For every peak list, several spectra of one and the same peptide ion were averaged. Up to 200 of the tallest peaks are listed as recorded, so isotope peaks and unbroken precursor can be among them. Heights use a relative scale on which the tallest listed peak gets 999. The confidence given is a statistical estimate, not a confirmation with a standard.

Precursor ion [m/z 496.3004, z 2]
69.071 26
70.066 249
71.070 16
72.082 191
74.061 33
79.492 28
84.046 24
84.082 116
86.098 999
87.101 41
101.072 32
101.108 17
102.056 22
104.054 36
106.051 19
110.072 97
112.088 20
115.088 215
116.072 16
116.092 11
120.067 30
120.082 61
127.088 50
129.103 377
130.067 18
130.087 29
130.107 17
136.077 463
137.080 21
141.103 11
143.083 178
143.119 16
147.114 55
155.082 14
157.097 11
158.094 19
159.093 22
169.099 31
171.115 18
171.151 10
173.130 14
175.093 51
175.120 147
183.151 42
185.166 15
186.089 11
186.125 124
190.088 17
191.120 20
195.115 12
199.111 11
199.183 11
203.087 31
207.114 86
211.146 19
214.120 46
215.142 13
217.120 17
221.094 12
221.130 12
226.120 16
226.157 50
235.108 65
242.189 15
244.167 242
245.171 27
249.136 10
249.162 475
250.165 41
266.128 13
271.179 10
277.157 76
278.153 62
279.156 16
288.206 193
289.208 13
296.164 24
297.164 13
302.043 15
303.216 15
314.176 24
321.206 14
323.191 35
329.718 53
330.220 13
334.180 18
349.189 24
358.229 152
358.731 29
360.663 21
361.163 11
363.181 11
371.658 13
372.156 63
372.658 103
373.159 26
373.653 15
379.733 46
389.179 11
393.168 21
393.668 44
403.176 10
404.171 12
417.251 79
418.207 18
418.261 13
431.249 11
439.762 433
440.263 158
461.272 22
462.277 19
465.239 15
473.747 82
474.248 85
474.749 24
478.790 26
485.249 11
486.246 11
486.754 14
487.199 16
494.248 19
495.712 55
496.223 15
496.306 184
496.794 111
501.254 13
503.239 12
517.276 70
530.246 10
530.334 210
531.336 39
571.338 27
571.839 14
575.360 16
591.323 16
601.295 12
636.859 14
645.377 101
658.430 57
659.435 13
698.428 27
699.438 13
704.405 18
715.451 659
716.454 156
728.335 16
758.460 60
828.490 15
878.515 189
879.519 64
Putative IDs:
#1 IYGKLELR, 0.99
Formula: C46H78N12O12; Monoisotopic mass: 990.5862 Da; Stretches of unproven order: none
Interpreted peaks: 84.046 (Imm-E-H2O); 84.082 (Imm-K-NH3); 86.098 (Imm-L/I); 87.101 (Imm-L/I 13C); 101.108 (Imm-K); 102.056 (Imm-E); 112.088 (Imm-R-NH3); 136.077 (Imm-Y); 137.080 (Imm-Y 13C); 158.094 (y1-NH3); 175.120 (y1); 186.125 (int. GK); 221.094 (int. YG); 242.189 (int. KL); 249.162 (a2); 250.165 (a2 13C); 271.179 (y2-NH3); 277.157 (b2); 288.206 (y2); 289.208 (y2 13C); 321.206 (y5-NH3²⁺); 329.718 (y5²⁺); 330.220 (y5²⁺ 13C); 334.180 (b3); 349.189 (int. YGK); 358.229 (y6²⁺); 358.731 (y6²⁺ 13C); 417.251 (y3); 418.261 (y3 13C); 431.249 (y7-NH3²⁺); 439.762 (y7²⁺); 440.263 (y7²⁺ 13C); 462.277 (int. YGKL); 496.306 (precursor²⁺); 530.334 (y4); 531.336 (y4 13C); 575.360 (b5); 658.430 (y5); 659.435 (y5 13C); 698.428 (y6-NH3); 699.438 (y6-NH3 13C); 704.405 (b6); 715.451 (y6); 716.454 (y6 13C); 878.515 (y7); 879.519 (y7 13C)

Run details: Taxonomy: Escherichia coli. Ions fragmented via HCD.